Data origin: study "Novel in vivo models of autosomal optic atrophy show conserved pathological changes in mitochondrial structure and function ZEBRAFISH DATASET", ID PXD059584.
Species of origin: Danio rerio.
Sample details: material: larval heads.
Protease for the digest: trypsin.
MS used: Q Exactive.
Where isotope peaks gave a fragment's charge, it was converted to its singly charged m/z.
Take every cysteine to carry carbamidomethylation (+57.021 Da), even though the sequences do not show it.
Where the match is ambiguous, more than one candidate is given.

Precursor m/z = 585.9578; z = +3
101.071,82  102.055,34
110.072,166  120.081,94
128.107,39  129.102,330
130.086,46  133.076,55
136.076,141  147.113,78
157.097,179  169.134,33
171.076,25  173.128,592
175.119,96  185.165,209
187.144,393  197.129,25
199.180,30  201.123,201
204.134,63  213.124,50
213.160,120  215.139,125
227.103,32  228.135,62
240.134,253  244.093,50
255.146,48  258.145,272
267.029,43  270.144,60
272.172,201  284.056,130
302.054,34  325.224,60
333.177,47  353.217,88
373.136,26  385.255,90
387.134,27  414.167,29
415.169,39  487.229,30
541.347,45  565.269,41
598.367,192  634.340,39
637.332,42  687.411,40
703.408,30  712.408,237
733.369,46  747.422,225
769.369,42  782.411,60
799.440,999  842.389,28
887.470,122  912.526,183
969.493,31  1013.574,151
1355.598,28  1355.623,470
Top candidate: TVSIPECHVTGLEEGK
Match confidence: 0.99
Modifications: only the fixed ones
Mass error: +0.4 ppm
From protein: Titin isoform X1 (ttn.2, A0AC58GHF7)
Position in protein: 16158-16173
Organism: Danio rerio
Order not shown by the fragments: T1-V2, S3-I4, P5-E6, H8-V9, T10-E13
What each peak is:
101.071,82[?]  102.055,34[imm(E)]
110.072,166[imm(H)]  120.081,94[?]
128.107,39[?]  129.102,330[y_1-H2O]
130.086,46[y_1-NH3]  133.076,55[?]
136.076,141[?]  147.113,78[y_1]
157.097,179[?]  169.134,33[?]
171.076,25[?]  173.128,592[a_2]
175.119,96[?]  185.165,209[?]
187.144,393[?]  197.129,25[?]
199.180,30[?]  201.123,201[b_2]
204.134,63[y_2]  213.124,50[?]
213.160,120[?]  215.139,125[?]
227.103,32[?]  228.135,62[?]
240.134,253[internal-VTG-H2O]  244.093,50[?]
255.146,48[?]  258.145,272[internal-VTG]
267.029,43[?]  270.144,60[b_3-H2O]
272.172,201[?]  284.056,130[?]
302.054,34[?]  325.224,60[?]
333.177,47[y_3]  353.217,88[?]
373.136,26[?]  385.255,90[?]
387.134,27[internal-PEC]  414.167,29[?]
415.169,39[?]  487.229,30[?]
541.347,45[?]  565.269,41[y_10^2]
598.367,192[?]  634.340,39[?]
637.332,42[?]  687.411,40[?]
703.408,30[?]  712.408,237[?]
733.369,46[y_7]  747.422,225[?]
769.369,42[?]  782.411,60[?]
799.440,999[?]  842.389,28[?]
887.470,122[?]  912.526,183[?]
969.493,31[y_9]  1013.574,151[?]
1355.598,28[?]  1355.623,470[y_12]